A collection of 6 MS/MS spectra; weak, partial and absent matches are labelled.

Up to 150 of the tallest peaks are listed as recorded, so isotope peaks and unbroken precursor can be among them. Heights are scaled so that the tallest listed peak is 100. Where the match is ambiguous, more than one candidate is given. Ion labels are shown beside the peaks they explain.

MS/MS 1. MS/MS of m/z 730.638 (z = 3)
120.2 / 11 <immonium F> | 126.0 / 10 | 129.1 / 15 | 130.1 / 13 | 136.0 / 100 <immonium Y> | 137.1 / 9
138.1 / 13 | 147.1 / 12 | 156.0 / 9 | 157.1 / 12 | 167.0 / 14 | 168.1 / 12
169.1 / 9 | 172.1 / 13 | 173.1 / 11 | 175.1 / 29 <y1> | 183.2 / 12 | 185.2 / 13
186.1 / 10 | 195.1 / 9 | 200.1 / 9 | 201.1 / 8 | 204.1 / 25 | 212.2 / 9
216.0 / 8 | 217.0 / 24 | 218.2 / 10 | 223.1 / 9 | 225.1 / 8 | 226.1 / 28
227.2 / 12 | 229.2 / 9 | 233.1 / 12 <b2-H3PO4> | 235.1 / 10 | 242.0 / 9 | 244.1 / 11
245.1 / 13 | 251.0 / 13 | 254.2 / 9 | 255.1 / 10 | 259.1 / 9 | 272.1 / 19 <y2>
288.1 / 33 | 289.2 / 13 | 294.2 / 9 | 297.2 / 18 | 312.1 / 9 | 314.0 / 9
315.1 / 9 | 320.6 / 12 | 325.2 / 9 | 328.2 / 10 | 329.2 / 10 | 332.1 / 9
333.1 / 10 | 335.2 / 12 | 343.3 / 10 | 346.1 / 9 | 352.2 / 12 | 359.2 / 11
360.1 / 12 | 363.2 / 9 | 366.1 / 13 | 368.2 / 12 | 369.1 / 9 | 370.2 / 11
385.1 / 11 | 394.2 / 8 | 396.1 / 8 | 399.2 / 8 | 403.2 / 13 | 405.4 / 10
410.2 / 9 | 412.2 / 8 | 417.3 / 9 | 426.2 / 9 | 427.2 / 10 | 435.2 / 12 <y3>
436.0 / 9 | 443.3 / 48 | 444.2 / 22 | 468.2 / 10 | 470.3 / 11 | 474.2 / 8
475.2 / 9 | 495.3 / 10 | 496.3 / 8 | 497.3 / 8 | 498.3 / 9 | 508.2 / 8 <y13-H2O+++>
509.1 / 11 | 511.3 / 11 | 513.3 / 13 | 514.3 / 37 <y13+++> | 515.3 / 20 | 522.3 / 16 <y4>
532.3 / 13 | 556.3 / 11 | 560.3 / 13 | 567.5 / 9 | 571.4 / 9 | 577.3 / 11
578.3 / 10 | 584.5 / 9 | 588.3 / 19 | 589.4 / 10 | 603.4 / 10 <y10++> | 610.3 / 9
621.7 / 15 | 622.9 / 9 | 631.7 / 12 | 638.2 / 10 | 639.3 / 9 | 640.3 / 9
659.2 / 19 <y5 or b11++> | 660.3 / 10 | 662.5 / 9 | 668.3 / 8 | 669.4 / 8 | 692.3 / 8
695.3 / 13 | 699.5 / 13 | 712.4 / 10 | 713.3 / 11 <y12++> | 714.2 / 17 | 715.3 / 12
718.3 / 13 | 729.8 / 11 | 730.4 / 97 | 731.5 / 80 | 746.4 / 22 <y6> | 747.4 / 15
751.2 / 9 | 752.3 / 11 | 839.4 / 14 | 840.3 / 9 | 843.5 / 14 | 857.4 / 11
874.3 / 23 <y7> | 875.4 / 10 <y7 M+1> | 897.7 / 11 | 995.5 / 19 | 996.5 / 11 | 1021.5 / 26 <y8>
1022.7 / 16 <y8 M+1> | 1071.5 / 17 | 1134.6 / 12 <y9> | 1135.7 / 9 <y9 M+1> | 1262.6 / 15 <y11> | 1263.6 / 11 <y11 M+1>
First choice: YS(ph)FDGDYGALFQSHSYPR
Match confidence: 70%
Not ruled out: YSFDGDY(ph)GALFQSHSYPR [30%]
Positional isomers that this scan does not fully resolve.
Species: Mus musculus

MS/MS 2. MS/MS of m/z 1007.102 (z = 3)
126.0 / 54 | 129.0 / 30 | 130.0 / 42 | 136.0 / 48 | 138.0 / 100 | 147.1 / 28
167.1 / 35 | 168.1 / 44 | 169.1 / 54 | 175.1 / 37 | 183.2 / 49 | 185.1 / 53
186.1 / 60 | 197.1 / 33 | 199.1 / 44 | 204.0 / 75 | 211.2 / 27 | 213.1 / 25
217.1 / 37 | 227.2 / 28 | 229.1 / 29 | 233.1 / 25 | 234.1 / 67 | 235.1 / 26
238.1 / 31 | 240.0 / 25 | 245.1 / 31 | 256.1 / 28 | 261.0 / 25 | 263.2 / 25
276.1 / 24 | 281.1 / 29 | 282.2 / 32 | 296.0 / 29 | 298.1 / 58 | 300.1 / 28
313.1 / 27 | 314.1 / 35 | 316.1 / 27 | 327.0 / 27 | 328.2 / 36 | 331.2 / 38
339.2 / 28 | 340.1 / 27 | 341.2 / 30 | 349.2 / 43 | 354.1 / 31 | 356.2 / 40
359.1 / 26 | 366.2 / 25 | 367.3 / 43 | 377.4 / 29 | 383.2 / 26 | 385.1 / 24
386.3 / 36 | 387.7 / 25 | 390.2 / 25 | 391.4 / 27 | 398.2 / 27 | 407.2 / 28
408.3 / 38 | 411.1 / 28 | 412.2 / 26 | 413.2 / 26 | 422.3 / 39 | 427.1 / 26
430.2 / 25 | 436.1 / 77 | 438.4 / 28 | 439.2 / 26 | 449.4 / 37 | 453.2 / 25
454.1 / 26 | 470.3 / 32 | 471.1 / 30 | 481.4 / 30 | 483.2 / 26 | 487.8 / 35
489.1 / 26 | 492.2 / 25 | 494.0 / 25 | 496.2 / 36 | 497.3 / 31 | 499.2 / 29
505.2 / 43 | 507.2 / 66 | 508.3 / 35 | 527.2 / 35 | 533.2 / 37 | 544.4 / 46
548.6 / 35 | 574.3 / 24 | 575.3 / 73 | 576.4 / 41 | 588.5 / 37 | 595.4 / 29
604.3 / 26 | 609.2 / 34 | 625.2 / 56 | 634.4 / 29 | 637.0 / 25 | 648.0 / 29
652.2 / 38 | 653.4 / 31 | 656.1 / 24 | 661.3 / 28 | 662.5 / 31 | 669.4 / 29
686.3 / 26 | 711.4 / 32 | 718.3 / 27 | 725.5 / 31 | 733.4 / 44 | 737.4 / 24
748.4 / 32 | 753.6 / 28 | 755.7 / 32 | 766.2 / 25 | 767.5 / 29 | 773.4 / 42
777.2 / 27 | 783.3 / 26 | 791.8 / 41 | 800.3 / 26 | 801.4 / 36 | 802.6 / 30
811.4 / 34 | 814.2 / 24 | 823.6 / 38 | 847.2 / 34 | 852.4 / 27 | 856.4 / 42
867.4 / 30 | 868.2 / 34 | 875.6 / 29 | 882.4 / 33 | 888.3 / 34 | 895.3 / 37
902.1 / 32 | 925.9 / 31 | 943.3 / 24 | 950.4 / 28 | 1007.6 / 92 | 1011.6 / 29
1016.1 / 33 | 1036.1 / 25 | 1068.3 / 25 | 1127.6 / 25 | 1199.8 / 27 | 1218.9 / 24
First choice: none found

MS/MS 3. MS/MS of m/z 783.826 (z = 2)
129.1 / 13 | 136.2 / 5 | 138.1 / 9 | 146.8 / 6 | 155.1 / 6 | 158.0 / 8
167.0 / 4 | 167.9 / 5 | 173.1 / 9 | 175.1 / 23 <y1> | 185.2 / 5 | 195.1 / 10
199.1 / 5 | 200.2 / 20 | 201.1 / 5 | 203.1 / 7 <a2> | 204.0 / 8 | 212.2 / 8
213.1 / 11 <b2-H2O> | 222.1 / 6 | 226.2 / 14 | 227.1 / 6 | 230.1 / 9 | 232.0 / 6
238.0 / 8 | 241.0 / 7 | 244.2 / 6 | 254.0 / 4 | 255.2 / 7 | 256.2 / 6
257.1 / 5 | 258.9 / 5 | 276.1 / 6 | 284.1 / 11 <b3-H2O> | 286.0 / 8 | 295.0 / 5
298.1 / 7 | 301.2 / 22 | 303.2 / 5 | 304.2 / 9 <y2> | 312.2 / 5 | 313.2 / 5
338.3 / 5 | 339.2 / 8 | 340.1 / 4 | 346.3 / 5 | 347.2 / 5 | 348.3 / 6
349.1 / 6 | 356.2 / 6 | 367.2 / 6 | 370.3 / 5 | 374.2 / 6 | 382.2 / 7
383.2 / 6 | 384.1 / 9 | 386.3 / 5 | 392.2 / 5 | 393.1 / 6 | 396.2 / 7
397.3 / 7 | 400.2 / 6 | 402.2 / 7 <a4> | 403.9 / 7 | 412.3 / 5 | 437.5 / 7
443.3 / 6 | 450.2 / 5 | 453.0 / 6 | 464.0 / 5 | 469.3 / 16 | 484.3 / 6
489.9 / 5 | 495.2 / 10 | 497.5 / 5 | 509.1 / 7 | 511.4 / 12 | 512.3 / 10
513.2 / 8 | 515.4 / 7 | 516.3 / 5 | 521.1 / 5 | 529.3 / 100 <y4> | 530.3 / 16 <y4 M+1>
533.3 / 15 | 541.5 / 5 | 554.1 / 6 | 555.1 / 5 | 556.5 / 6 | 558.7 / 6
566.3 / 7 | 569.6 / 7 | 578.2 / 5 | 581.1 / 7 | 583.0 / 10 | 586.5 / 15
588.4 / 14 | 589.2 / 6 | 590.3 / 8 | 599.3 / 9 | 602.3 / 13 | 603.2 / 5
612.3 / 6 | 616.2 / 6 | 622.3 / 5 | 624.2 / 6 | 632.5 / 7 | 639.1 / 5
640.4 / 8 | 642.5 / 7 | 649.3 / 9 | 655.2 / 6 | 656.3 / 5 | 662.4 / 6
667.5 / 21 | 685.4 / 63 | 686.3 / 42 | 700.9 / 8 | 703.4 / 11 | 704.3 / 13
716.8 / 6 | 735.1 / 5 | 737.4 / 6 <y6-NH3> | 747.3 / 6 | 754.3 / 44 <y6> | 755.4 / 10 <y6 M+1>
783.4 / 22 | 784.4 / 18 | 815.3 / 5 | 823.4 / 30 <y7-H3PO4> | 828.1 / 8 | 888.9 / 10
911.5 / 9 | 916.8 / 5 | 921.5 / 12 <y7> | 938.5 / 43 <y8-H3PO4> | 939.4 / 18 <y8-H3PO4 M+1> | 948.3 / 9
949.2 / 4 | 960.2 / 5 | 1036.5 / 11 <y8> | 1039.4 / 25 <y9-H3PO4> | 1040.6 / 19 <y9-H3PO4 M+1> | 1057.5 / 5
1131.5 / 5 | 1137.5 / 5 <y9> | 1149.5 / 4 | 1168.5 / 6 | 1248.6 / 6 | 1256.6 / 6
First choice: ETAQTDS(ph)PQPQER
Match confidence: 99%
Modifications: phosphorylation on S7
Bonds covered: 7 of 12
Species: Mus musculus
Order not shown by the fragments: E1-Q4, P8-Q9, P10-Q11

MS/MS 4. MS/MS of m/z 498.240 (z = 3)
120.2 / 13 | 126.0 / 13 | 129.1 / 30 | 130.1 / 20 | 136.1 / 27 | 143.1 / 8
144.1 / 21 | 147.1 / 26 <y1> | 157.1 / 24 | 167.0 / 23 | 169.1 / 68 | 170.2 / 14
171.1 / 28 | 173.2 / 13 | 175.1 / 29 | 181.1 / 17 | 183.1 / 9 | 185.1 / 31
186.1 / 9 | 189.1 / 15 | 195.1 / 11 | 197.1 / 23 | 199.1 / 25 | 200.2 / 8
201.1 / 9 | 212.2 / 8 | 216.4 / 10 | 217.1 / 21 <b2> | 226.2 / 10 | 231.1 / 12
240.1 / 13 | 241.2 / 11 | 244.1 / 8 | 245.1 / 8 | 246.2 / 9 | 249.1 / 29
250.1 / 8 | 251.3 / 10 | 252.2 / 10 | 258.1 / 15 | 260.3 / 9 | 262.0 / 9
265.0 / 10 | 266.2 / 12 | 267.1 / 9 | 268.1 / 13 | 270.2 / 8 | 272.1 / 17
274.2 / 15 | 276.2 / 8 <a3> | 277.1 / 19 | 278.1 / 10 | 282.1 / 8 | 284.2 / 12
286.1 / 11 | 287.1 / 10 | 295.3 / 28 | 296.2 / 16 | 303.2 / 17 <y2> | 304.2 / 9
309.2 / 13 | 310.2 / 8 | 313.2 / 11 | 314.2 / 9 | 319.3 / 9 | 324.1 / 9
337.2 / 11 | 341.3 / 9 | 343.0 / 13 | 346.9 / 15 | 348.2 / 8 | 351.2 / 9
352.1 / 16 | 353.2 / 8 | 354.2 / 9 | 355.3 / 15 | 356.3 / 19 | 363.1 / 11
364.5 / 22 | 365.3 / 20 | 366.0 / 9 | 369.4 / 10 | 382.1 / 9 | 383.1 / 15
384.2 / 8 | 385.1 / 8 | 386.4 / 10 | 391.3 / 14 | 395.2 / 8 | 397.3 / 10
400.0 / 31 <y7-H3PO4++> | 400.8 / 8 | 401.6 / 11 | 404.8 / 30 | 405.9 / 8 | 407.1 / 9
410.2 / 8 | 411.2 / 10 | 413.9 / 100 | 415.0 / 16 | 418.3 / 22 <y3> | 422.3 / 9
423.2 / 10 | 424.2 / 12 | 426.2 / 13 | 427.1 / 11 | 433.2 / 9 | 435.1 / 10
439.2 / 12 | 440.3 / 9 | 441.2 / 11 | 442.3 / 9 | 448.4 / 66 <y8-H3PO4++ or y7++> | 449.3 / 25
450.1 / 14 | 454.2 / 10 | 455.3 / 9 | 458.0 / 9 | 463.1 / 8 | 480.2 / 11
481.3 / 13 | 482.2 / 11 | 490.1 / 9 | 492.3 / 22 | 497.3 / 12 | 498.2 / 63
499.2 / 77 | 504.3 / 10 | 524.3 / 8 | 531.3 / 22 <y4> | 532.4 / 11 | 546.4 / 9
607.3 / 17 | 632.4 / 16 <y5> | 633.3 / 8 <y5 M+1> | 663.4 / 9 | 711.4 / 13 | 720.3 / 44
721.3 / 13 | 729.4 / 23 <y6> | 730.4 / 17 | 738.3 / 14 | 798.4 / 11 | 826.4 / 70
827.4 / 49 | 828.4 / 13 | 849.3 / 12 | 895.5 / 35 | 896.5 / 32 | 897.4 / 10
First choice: ESSPVPS(ph)PTLDRK
Match confidence: 95%
Modifications: phosphorylation on S7
Bonds covered: 7 of 12
Species: Mus musculus
Order not shown by the fragments: E1-S2, S3-S7

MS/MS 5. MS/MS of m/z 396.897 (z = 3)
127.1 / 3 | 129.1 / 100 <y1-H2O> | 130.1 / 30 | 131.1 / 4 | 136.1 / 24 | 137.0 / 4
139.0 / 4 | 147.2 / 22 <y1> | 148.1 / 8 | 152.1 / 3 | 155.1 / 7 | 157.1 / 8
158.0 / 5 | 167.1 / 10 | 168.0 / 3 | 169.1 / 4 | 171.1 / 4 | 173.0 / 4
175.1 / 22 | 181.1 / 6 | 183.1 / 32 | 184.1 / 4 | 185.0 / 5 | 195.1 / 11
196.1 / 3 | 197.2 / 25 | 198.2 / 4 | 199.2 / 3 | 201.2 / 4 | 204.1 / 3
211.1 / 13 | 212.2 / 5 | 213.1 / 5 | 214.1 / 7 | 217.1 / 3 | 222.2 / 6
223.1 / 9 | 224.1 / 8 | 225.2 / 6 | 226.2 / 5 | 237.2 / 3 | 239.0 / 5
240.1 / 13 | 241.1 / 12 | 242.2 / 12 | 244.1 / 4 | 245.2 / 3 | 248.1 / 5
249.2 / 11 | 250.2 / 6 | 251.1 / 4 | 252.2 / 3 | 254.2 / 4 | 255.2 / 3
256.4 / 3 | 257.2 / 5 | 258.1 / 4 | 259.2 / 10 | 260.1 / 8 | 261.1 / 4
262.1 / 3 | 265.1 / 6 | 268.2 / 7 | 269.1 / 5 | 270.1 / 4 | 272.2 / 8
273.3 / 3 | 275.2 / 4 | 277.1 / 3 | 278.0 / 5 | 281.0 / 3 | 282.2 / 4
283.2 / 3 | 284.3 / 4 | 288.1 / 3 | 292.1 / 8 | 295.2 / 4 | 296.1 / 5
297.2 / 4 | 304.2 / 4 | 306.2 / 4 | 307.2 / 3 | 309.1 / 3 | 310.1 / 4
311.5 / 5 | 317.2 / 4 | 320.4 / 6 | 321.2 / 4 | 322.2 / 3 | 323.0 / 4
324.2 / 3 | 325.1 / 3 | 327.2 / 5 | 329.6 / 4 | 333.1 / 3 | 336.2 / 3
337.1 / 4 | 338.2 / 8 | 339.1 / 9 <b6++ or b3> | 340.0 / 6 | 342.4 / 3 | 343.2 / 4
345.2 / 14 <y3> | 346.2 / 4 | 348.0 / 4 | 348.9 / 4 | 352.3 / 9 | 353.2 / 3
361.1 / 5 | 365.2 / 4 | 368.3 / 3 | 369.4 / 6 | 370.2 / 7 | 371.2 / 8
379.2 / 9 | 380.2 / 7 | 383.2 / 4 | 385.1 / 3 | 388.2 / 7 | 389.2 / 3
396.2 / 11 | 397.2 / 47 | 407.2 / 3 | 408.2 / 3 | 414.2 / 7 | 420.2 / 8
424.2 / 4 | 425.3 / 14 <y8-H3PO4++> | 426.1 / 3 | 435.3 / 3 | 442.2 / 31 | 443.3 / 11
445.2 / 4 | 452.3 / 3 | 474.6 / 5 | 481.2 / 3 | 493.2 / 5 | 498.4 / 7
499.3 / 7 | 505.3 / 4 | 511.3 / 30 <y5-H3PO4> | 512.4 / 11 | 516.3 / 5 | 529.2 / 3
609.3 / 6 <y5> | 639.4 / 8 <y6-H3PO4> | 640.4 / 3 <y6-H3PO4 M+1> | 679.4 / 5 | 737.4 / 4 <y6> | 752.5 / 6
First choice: KIPLKPS(ph)PTK
Match confidence: 98%
Modifications: phosphorylation on S7
Bonds covered: 4 of 9
Species: Mus musculus
Order not shown by the fragments: K1-L4, P6-S7, P8-T9

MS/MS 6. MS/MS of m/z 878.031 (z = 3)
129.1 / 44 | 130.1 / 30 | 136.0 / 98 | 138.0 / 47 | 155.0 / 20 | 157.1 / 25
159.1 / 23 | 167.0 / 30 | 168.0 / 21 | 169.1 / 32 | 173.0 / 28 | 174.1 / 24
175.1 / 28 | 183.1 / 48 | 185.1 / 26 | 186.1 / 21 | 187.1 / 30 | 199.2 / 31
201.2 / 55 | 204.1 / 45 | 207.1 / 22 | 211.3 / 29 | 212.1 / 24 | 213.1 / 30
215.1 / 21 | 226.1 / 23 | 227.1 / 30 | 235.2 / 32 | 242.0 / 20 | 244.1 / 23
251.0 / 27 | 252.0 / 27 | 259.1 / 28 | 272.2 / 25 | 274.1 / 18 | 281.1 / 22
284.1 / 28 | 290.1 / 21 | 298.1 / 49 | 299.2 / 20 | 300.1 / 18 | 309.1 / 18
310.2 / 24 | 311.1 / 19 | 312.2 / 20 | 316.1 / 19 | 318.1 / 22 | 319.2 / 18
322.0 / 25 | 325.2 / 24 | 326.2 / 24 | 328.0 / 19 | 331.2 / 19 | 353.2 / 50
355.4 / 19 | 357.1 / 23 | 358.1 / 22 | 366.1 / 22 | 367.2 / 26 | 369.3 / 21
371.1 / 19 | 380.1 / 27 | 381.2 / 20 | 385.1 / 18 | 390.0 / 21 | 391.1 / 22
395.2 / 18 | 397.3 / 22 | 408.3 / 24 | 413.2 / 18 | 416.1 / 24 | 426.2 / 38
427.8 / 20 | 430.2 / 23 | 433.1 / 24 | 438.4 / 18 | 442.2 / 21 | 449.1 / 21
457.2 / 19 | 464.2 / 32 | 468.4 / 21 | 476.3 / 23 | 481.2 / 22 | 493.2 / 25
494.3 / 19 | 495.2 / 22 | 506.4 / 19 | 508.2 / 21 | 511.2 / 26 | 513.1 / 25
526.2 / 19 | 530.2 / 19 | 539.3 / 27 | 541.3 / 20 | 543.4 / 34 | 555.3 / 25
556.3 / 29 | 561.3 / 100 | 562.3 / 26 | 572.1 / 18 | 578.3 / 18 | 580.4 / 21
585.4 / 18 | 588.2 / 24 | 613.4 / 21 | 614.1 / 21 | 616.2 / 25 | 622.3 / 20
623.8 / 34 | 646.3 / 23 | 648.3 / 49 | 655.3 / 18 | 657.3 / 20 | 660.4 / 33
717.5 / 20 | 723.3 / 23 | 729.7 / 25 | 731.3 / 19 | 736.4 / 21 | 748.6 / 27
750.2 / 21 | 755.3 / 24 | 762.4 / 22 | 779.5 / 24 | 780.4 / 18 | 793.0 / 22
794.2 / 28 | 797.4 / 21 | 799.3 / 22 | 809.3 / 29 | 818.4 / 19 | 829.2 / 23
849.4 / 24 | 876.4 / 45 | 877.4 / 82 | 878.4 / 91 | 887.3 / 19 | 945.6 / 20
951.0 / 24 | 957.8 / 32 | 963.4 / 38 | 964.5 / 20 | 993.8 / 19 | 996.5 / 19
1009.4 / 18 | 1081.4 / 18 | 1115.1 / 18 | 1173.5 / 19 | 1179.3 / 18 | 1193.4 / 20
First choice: no peptide assigned

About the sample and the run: Source organism: Mus musculus. Instrument of acquisition: Orbitrap Fusion Lumos. Fragment masses are of low resolution, good to about 0.5 m/z.